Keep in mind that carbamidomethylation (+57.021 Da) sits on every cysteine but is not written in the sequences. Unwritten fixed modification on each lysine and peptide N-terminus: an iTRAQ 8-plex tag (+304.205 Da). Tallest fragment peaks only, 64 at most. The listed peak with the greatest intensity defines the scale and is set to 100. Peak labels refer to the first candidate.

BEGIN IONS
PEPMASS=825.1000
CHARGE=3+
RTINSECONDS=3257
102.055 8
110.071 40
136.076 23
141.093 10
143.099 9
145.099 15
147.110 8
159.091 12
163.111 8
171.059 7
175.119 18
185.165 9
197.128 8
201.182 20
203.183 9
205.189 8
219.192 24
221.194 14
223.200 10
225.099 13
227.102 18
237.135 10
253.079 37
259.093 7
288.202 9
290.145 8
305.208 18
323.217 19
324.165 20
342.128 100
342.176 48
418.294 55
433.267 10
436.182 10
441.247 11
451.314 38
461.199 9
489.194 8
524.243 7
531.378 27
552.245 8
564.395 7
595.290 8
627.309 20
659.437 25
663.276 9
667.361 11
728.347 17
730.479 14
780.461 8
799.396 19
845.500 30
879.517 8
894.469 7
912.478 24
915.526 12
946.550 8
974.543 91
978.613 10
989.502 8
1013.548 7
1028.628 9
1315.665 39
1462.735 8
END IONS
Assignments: 342.176: y3 | 441.247: y4 | 627.309: y6 | 728.347: y7 | 799.396: y8 | 912.478: y9 | 418.294: b1 | 531.378: b2 | 659.437: b3 | 730.479: b4 | 845.500: b5 | 974.543: b6 | 1315.665: b9 | 1462.735: b10 | 324.165: y3-18 | 894.469: y9-18 | 946.550: a6 | 225.099: HS internal | 227.102: EP internal | 237.135: VH internal | 342.128: DEP internal | 489.194: PEDF internal | 102.055: imm. E | 110.071: imm. H
Possible peptides: {"ILQADEPEDFVLATGEVHSV": "high"}
Molecular formula: C103[13C]7H173N26[15N]O37
Calculated monoisotopic mass: 2472.2691 Da
Intensity explained: 57%
Bonds covered: 14 of 19
Residues the ladder does not order: P7-D9, G15-E16, H18-V20

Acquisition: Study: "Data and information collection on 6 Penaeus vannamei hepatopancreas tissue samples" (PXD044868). Origin (species): Penaeus vannamei. Sample conditions: material: hepatopancreas; treatment: white spot syndrome virus infection; time: 12 h post infection. The digesting enzyme was trypsin. The instrument in this experiment was Q Exactive HF.